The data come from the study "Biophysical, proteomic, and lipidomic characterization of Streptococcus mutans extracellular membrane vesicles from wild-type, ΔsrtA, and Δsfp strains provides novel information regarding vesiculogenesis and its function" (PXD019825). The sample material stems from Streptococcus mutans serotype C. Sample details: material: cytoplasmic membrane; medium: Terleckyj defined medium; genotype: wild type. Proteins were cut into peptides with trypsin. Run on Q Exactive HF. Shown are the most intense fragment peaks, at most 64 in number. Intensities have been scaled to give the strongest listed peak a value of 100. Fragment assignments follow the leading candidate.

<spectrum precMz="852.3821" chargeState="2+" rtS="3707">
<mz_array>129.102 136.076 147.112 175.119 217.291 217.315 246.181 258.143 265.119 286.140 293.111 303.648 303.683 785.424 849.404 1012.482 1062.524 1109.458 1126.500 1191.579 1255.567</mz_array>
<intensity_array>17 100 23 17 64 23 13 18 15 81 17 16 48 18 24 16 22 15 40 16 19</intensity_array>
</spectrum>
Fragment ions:
147.112 y1 +K
246.181 y2 +V
849.404 y7
1012.482 y8 +Y
1126.500 y9 +N
1255.567 y10 +E
286.140 b3 +DGL
129.102 y1-18
1062.524 y9-64
258.143 a3
265.119 internal-YE-28
293.111 internal-YE
136.076 imm Y
Ranking:
1. DGLYENYNM[Oxidation]DNIVK: confident
Modified residues: oxidation on M9
Molecular formula: C73H110N18O27S
Calculated mass: 1702.7509 Da
Cleavages seen: 7 of 13
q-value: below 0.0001
Protein's organism: Streptococcus mutans
Order not fixed by the main ion series: D1-L3, N8-I12